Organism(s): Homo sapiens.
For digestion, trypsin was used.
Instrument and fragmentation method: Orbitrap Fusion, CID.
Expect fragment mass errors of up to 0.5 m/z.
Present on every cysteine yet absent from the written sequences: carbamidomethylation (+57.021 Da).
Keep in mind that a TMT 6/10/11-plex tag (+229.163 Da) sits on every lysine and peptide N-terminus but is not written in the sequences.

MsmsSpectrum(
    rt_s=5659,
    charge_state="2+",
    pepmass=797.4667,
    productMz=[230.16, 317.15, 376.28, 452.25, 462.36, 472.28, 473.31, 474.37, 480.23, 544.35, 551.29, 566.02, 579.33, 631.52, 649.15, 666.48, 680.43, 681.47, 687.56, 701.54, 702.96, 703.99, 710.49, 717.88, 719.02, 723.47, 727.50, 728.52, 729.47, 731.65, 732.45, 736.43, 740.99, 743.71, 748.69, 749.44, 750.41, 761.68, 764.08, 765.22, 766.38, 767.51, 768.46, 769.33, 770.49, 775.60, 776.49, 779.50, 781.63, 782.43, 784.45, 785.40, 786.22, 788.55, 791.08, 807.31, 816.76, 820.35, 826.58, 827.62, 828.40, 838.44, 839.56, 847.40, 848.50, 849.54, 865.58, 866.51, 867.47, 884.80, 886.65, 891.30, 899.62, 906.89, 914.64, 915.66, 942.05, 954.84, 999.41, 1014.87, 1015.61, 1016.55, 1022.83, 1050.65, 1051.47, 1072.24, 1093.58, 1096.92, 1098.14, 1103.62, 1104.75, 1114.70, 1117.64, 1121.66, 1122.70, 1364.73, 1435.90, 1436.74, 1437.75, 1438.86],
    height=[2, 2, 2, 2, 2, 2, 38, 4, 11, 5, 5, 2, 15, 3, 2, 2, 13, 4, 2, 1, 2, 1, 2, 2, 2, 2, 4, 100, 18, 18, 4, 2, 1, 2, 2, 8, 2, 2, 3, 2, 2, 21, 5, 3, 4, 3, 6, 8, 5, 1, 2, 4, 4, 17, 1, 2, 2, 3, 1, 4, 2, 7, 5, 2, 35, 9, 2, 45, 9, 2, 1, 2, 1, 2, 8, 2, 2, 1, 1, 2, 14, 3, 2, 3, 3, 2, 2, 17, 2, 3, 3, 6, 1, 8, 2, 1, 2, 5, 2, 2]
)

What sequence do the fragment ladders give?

A neutral mass of 1592.919 Da follows from the precursor at m/z 797.4667 with charge 2+.

With water plus a proton (19.018) as the starting point, the y ladder from the C-terminus reads:
y1 376.28: +357.26 = K(+229.16)
y2 473.31: +97.03 = P
y3 544.35: +71.04 = A
y4 631.52: +87.17 = S
y5 728.52: +97.00 = P
y6 827.62: +99.10 = V
y7 914.64: +87.02 = S
y8 1015.61: +100.97 = T
y9 1114.70: +99.09 = V
Step from the last y ion to MH+: 479.23 = a gap (could be H + L/I, or S + Y, after taking off the terminal +229.16, in either order)

b series, N-terminal residue first, counted from a proton (1.007):
b2 480.23: +479.22 = a gap (could be H + L/I, or S + Y, after taking off the terminal +229.16, in either order)
b3 579.33: +99.10 = V
b4 680.43: +101.10 = T
b5 767.51: +87.08 = S
b6 866.51: +99.00 = V
b8 1050.65: +184.14 = a gap (could be A + L/I, or P + S, in either order)
b9 1121.66: +71.01 = A
Last b ion to MH+ minus water: 454.26 = a gap (could be K(+229.16) + P, in either order)

That gives (479.22 Da)VTSVPSAPK; these steps do not settle the rest.

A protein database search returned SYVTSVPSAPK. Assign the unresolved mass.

- (+229.16)-SY: calculated 479.258, observed 479.22
Its calculated mass is 1592.918 Da, and the precursor gives 1592.919.

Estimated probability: 99%
Peaks accounted for: 728.52 y(5) | 866.51 b(6) | 473.31 y(2) | 848.50 b(6)-H2O | 767.51 b(5) | 729.47 y(5) iso1 | 788.55 prec-H2O²⁺ | 579.33 b(3) | 1015.61 y(8) | 680.43 b(4) | 480.23 b(2) | 867.47 b(6) iso1 | 849.54 b(6)-H2O iso1 | 749.44 b(5)-H2O | 914.64 y(7) | 1121.66 b(9) | 1114.70 y(9) | 544.35 y(3) | 768.46 b(5) iso1 | 551.29 a(3) | 827.62 y(6) | 681.47 b(4) iso1 | 474.37 y(2) iso1 | 1103.62 b(9)-H2O | 1050.65 b(8) | 1016.55 y(8) iso1 | 1104.75 b(9)-H2O iso1 | 631.52 y(4) | 1051.47 b(8) iso1 | 376.28 y(1) | 452.25 a(2) | 915.66 y(7) iso1 | 1122.70 b(9) iso1 | 750.41 b(5)-H2O iso1